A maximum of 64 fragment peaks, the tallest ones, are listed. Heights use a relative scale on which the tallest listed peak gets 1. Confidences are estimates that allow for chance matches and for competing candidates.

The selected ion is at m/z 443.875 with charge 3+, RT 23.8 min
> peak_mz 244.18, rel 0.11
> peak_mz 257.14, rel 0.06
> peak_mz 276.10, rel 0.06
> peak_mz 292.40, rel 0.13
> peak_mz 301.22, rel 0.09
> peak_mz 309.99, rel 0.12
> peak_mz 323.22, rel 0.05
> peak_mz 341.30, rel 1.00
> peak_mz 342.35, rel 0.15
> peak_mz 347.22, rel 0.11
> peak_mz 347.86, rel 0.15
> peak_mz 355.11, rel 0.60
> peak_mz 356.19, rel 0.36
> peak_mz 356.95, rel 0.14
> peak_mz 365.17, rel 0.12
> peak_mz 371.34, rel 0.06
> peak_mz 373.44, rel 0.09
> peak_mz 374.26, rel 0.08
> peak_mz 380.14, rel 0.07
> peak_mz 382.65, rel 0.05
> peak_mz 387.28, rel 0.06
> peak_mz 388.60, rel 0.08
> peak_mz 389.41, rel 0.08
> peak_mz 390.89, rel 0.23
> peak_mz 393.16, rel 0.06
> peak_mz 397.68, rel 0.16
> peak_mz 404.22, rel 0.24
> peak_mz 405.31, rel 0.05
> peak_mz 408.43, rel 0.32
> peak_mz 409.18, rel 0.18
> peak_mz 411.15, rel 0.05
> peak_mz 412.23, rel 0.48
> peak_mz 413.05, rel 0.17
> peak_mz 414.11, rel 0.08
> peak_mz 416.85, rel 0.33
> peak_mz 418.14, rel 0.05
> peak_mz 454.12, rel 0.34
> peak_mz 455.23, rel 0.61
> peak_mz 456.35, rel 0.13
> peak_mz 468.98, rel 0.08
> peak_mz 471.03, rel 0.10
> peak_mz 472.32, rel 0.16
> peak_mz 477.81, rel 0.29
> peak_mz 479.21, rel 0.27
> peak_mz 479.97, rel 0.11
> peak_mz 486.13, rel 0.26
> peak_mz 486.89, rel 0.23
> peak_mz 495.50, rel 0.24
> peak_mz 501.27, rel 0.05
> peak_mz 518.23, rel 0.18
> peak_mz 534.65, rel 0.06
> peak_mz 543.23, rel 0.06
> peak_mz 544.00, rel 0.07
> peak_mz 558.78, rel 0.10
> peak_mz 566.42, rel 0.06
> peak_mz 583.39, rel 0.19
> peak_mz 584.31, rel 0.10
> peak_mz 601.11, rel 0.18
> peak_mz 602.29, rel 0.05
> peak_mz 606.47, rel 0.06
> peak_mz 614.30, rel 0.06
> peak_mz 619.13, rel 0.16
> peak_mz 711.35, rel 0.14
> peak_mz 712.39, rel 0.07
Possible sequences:
#1 EDQVM[Oxidation]QQNPPK [0.99]
Modified residues: oxidation on M5
Calculated monoisotopic mass: 1328.6031 Da
Explained intensity: 37%
Bond coverage: 8 of 10
Order not shown by the fragments: D2-Q3, P10-K11
Peak assignments: 244.18 = y2, 341.30 = y3, 455.23 = y4, 583.39 = y5, 292.40 = y5²⁺, 711.35 = y6, 479.21 = y8²⁺, 601.11 = y10²⁺, 472.32 = b4, 495.50 = b8²⁺, 323.22 = y3-H2O, 355.11 = b3-H2O, 456.35 = y4 13C, 712.39 = y6 13C

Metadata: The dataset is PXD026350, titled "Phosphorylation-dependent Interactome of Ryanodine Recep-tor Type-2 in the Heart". The specimen is from Mus musculus. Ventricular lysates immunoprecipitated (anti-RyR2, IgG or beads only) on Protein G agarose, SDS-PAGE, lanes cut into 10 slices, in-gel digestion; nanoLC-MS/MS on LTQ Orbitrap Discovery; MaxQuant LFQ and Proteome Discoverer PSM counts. The sample was digested using trypsin. Instrument and fragmentation method: LTQ Orbitrap Discovery, CID. Expect fragment mass errors of up to 0.5 m/z.